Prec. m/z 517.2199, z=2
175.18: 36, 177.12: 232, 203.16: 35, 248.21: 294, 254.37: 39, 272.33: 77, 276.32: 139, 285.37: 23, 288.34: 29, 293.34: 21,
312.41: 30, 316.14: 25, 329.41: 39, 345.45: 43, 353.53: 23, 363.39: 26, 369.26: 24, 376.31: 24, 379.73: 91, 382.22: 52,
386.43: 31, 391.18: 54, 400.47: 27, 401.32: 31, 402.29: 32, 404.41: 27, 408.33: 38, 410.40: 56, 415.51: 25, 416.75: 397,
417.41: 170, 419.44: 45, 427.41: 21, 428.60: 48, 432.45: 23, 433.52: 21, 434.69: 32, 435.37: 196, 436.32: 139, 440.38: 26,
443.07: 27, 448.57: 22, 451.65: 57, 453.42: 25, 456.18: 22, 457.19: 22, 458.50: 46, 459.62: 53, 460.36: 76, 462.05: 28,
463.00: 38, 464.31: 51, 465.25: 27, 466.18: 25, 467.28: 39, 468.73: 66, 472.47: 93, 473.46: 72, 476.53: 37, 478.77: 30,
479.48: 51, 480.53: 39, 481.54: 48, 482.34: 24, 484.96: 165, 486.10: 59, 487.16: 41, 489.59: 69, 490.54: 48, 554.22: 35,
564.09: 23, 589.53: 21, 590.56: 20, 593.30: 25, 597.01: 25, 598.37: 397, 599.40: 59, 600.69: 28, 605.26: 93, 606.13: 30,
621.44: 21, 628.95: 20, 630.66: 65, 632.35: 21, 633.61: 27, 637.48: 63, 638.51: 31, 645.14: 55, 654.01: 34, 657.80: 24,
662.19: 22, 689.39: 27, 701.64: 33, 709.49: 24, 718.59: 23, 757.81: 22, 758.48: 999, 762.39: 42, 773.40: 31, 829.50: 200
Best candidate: [Carbamidomethyl]-FAC[Carbamidomethyl]YYPR (prob. 90%)
PTMs: carbamidomethylation on the N-terminus and carbamidomethylation on C3; Monoisotopic mass: 1032.4487 Da; Share of listed intensity explained: 46%; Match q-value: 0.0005; Measured neutral mass: 1032.425 Da
Peak identities:
758.48 → y5+
598.37 → y4+
248.21 → a2+
177.12 → a1+
829.50 → y6+
435.37 → y3+
417.41 → y3-H2O+
276.32 → b2+
436.32 → b3+
379.73 → y5++
272.33 → y2+
762.39 → b5+
408.33 → a3+
175.18 → y1+

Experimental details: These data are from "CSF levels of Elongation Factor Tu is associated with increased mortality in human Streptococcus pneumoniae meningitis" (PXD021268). The sample material stems from Homo sapiens. Digestion of the proteins employed trypsin. Peptides were fragmented with CID and the spectra were recorded on LTQ Orbitrap. MS2 resolution: low (0.5 m/z tolerance).